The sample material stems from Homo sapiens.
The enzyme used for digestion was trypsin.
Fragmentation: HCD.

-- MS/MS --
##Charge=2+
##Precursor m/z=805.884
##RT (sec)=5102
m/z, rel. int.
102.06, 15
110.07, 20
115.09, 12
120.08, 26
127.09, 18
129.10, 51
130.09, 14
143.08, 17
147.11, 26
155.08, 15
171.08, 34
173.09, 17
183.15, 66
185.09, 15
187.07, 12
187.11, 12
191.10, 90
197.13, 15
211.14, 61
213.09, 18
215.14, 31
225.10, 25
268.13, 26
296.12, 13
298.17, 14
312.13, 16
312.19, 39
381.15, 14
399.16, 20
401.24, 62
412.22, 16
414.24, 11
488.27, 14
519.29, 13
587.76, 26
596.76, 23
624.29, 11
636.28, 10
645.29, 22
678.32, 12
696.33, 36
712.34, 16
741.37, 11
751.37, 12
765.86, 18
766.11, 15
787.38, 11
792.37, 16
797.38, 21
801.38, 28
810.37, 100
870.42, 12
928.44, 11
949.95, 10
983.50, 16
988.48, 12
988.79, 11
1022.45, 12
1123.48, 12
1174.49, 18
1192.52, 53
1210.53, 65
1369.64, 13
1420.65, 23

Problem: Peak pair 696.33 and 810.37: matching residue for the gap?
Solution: Subtraction gives 114.04, which matches the residue mass of asparagine (N) (114.04).

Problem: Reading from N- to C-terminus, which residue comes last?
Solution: A, alanine.

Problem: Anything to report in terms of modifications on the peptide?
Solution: No reportable modification.

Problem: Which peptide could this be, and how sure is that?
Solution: {"SHSSPSLNPDTSPITA": 0.99}

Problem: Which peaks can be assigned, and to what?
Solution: imm. H (110.07), y2-H2O (173.09), int(PI-CO) (183.15), int(SP) (185.09), y2 (191.10), int(IT-H2O) (197.13), int(PI) (211.14), int(PD) (213.09), int(IT) (215.14), b2 (225.10), int(PSL) (298.17), b3 (312.13), int(PIT) (312.19), b4-H2O (381.15), b4 (399.16), y4 (401.24), int(PSLN) (412.22), y5 (488.27), b12-H2O^2 (596.76), b13-H2O^2 (645.29), b7-H2O (678.32), b7 (696.33), b8-H2O (792.37), precursor-NH3^2 (797.38), b8 (810.37), b10 (1022.45), b12-H2O (1192.52), b12 (1210.53), y14-NH3 (1369.64)